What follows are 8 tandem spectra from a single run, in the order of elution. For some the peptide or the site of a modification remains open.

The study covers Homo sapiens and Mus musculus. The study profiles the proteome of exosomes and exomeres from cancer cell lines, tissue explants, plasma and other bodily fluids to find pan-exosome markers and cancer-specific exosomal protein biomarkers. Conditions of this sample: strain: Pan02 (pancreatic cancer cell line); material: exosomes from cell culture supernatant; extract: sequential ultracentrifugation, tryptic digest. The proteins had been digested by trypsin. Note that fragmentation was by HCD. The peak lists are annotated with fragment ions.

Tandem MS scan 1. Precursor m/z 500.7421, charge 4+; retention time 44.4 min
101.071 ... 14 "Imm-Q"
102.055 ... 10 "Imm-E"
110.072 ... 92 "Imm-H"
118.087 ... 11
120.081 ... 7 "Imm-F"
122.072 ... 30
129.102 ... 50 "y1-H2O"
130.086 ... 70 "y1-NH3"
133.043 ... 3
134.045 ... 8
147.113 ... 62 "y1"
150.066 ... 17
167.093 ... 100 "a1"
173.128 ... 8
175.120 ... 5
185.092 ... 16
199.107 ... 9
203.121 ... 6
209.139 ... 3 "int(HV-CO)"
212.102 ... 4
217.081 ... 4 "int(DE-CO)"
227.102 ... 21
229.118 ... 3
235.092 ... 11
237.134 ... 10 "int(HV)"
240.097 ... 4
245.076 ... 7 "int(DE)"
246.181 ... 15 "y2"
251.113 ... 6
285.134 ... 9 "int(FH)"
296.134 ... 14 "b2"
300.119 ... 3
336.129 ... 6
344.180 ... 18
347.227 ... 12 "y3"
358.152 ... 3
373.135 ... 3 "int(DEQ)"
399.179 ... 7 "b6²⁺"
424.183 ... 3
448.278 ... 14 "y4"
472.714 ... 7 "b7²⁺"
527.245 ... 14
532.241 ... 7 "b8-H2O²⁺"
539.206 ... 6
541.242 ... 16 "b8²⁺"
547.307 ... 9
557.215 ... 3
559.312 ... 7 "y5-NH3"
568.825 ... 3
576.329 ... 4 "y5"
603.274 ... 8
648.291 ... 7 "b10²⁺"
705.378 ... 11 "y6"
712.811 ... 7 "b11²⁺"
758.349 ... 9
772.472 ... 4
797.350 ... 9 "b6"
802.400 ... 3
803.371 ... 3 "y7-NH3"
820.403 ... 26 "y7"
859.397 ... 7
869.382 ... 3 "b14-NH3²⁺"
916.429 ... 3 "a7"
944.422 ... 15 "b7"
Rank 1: [+57.0215]-HTTERDFHVDEQTTVK (prob. 0.50) / H[+57.0215]TTERDFHVDEQTTVK (prob. 0.20) / another sequence or form (prob. 0.30)
Localization is not certain.

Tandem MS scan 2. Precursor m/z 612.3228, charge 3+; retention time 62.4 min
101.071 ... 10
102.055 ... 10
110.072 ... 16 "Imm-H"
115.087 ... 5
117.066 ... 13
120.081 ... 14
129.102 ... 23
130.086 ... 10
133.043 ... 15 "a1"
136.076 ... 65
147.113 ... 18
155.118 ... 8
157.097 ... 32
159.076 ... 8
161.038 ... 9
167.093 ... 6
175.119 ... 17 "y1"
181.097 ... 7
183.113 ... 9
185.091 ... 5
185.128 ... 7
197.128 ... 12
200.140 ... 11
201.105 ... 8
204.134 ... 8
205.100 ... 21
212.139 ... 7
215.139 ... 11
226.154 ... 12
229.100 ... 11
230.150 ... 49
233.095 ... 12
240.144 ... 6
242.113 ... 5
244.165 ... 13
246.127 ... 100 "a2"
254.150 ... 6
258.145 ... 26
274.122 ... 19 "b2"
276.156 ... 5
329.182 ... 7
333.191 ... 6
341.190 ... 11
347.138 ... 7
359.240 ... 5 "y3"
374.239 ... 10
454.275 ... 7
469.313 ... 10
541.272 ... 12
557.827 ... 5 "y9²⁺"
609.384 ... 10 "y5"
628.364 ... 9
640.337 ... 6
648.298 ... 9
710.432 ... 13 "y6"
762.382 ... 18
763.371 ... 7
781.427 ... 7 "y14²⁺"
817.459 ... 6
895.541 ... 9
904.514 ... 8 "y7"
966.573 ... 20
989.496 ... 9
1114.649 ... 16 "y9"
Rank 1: C[+57.0215]IASTTSPLH[+57.0215]THLALR (prob. 0.40) / another sequence or form (prob. 0.60)

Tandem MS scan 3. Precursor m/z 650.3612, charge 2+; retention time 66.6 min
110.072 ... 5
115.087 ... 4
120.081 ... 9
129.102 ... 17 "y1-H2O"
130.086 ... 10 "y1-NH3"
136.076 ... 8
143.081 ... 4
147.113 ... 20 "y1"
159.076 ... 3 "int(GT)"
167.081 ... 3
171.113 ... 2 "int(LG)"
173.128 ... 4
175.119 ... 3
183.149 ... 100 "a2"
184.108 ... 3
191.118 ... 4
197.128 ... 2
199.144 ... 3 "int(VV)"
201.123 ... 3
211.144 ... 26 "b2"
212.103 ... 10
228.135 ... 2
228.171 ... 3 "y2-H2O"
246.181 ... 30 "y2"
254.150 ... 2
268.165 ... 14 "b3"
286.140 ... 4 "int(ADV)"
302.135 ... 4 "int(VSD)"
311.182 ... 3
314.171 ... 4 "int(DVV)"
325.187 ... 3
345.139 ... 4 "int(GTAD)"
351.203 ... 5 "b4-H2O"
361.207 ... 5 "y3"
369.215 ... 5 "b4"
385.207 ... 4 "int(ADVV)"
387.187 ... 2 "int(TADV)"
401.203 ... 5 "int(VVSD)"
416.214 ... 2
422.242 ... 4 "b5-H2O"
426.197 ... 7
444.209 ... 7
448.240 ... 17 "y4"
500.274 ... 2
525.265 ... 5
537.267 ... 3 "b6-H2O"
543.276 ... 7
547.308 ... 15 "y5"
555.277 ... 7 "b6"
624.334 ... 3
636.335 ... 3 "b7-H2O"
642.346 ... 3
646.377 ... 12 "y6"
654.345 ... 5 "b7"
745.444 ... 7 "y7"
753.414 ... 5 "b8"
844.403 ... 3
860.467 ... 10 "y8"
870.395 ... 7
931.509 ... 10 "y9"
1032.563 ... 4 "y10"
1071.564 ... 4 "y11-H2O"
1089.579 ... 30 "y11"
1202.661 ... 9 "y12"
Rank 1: PLGTADVVVSDVK (prob. 0.99)
Modified residues: none
Elemental formula: C57H98N14O20
Theoretical neutral mass: 1298.7082 Da
Matched intensity: 78%
Order not fixed by the main ion series: none

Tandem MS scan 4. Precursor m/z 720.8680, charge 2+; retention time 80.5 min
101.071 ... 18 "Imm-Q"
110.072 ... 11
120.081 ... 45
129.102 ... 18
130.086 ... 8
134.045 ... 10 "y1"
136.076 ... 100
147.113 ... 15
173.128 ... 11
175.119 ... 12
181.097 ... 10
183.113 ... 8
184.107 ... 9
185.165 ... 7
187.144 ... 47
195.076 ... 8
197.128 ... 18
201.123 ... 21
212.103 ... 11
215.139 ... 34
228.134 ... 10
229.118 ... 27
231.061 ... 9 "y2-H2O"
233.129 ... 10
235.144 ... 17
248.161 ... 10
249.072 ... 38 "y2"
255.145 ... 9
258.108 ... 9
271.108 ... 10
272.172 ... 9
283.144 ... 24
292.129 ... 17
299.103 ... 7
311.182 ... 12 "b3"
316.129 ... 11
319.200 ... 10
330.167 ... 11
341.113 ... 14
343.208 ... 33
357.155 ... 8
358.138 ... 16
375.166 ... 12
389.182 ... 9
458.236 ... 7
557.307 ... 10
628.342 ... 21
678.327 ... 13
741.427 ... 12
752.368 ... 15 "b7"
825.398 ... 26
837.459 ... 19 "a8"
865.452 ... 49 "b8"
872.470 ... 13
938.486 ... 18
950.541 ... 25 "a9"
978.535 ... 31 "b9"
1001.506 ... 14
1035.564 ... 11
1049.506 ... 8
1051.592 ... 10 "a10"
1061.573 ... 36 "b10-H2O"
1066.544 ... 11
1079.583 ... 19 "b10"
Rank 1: GPRPQTS[+27.9949]LLTLDD (prob. 0.65) / GPRPQT[+27.9949]SLLTLDD (prob. 0.20) / another sequence or form (prob. 0.15)
Localization is not certain.

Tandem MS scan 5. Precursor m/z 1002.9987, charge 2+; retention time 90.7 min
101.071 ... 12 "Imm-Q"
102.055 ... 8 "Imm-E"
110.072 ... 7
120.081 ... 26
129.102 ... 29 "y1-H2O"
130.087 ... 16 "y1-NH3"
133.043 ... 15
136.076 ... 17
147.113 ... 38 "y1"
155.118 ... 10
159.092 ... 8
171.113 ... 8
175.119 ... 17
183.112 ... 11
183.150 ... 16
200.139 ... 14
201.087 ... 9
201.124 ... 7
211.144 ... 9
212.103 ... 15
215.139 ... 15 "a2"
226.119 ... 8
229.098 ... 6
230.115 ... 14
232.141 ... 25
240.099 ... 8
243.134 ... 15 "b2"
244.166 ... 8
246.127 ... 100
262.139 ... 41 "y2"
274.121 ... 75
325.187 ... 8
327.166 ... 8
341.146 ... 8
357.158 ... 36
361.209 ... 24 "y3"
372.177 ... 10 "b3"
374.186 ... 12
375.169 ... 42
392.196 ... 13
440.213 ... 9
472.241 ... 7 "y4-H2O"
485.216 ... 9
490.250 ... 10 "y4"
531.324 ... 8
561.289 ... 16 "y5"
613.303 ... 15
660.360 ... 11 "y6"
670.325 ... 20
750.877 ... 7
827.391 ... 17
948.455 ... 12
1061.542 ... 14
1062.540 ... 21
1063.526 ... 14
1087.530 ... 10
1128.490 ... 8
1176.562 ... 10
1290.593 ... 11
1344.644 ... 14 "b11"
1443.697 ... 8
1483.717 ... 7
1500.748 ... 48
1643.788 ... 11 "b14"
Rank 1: LEEMVTRLDQEVAEVDK with an M+1 precursor (prob. 0.99)
Modified residues: none
Elemental formula: C84H142N22O32S
Theoretical neutral mass: 2002.9881 Da
Matched intensity: 26%
Order not fixed by the main ion series: L1-E2, M4-E11

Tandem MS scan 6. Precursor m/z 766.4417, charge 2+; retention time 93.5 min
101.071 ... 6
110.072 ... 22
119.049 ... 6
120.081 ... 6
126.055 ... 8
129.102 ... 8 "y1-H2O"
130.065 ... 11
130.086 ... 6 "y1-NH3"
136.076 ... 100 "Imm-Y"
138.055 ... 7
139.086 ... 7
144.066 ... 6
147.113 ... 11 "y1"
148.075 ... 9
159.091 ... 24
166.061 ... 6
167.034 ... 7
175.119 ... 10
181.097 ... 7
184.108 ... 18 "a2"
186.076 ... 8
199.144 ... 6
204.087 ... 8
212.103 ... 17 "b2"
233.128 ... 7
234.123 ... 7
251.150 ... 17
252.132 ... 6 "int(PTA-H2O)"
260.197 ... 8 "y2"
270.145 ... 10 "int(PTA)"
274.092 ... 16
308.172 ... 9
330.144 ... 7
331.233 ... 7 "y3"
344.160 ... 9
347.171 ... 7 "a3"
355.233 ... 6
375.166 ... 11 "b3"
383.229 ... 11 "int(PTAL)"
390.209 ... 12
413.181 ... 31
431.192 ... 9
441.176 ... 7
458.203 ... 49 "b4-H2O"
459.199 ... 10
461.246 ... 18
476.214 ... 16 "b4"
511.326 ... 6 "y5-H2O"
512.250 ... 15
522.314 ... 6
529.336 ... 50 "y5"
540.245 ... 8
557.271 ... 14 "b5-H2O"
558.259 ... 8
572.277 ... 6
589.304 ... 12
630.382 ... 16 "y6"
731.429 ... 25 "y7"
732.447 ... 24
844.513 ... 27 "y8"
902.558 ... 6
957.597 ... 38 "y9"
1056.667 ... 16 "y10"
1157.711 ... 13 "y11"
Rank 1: [+57.0215]-GPYTVLLTTPTALK (prob. 0.70) / another sequence or form (prob. 0.30)

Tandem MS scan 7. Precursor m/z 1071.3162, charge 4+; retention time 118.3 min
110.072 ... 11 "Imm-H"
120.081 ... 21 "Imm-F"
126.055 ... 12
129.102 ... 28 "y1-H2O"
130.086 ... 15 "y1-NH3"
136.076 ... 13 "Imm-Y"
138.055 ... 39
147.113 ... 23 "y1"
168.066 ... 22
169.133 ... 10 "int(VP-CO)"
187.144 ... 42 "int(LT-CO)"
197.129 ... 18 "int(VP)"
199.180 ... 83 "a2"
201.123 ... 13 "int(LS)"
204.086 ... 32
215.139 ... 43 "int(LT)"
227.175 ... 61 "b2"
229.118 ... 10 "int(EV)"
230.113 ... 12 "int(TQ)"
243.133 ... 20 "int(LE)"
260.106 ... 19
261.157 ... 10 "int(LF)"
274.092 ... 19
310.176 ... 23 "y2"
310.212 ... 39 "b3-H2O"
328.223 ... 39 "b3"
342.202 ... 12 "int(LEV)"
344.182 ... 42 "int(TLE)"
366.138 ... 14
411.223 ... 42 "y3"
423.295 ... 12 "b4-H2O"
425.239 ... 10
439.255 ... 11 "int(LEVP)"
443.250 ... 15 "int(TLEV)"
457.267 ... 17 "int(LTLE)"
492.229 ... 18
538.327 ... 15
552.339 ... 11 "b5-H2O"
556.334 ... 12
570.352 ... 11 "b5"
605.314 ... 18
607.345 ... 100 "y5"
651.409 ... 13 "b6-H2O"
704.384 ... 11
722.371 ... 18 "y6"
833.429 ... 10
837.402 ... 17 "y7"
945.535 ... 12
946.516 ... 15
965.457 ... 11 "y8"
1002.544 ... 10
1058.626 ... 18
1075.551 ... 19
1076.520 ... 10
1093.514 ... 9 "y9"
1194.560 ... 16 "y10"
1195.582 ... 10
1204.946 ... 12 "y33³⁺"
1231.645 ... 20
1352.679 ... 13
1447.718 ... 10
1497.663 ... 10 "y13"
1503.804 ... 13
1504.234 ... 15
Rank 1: LLTLEVPGVAESRPSVLRGDHLFALLSSETQQDDPVTYK with an M+1 precursor (prob. 0.90)
Modified residues: none
Elemental formula: C190H306N50O62
Theoretical neutral mass: 4280.2329 Da
Matched intensity: 69%
Order not fixed by the main ion series: L4-E5, P7-L26, S27-E29, P35-V36

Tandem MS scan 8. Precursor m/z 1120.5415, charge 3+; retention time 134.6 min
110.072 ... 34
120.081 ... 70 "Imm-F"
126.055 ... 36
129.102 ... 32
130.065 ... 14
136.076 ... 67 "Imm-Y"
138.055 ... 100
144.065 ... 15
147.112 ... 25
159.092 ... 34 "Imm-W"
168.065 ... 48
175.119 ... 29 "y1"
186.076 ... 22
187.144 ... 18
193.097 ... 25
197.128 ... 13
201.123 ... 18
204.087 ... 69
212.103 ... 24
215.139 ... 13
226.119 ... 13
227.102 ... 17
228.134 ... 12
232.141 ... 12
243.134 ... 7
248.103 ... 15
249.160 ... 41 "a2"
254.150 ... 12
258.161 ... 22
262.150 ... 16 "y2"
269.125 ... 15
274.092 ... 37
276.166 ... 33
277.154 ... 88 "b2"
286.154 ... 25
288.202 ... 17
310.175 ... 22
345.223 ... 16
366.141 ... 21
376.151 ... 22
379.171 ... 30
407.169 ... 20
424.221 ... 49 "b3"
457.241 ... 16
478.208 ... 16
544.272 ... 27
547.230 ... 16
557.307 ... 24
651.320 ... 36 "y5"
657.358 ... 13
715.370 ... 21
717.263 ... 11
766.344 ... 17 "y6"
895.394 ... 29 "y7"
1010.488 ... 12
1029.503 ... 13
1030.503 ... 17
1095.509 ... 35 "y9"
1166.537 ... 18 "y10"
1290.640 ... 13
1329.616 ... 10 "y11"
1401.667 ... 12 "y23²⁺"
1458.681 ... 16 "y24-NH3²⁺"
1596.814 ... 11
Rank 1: IYFMPWTPYRTDTLIEYASLEDFQNSR with an M+3 precursor (prob. 0.90)
Modified residues: none
Elemental formula: C155H222N36O46S
Theoretical neutral mass: 3355.5860 Da
Matched intensity: 34%
Order not fixed by the main ion series: I1-Y2, P5-E16, S19-L20, F23-N25